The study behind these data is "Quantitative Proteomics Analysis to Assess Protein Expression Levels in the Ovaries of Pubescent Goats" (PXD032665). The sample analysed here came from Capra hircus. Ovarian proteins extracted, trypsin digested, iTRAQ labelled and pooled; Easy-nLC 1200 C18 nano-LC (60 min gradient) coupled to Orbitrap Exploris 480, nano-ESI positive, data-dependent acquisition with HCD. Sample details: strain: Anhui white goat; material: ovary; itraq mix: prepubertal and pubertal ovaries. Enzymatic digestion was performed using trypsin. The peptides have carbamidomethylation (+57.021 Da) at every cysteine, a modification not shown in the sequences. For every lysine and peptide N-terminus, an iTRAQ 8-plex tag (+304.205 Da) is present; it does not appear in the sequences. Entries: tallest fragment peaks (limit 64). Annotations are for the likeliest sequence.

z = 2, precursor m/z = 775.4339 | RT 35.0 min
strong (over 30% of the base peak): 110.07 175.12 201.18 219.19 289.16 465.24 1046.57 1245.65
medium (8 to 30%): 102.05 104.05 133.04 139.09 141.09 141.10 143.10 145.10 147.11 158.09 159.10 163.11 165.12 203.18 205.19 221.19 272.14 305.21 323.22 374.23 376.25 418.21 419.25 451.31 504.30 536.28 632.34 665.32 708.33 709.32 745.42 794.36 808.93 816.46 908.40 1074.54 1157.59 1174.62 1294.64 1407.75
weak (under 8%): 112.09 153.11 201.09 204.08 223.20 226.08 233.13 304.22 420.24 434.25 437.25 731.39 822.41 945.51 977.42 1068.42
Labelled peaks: 175.12 (y1 +R), 1046.57 (y10), 1174.62 (y11 +Q), 504.30 (b2 +AQ), 158.09 (y1-NH3), 418.21 (y3-NH3), 1157.59 (y11-NH3), 112.09 (R-NH3 immonium)
Proposed sequence: AQPSVSLGAPYR
Probability: 0.90
Competing matches: none
Modified residues: only the fixed ones
Calculated monoisotopic mass: 1548.8567 Da
Precursor error: -2.2 ppm
Bonds covered: 3 of 11
Neutral mass: 1548.853 Da
Stretches of unproven order: P3-Y11